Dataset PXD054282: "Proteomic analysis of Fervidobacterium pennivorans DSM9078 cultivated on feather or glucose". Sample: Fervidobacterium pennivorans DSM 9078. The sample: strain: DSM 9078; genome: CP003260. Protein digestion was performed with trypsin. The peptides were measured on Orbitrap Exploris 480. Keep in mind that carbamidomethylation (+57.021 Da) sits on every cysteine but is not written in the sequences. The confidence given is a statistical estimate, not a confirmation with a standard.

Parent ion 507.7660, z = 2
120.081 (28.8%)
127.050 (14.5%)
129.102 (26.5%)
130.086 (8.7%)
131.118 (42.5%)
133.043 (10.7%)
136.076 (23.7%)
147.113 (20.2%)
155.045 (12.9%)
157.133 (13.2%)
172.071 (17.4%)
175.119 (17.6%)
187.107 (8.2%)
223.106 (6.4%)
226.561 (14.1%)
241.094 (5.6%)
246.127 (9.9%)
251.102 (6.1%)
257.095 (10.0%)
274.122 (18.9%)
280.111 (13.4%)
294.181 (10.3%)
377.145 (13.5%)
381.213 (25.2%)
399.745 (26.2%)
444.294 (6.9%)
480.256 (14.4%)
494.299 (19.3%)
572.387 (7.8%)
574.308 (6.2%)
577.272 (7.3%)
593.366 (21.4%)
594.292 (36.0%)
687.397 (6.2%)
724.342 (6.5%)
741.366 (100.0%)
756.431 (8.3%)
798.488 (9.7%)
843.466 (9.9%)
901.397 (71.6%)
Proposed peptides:
#1 GNSYVISFK	very high, 99%
Modifications: none
Calculated monoisotopic mass: 1013.5182 Da
Precursor error: -0.7 ppm
Explained intensity: 32%
Bonds covered: 7 of 8
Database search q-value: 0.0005
Protein's organism: Fervidobacterium pennivorans
Marked peaks:
120.081 → F immonium
129.102 → y1-H2O
130.086 → y1-NH3
136.076 → Y immonium
147.113 → y1
155.045 → b2-NH3
172.071 → b2
241.094 → b3-H2O
294.181 → y2
381.213 → y3
494.299 → y4
593.366 → y5
756.431 → y6
843.466 → y7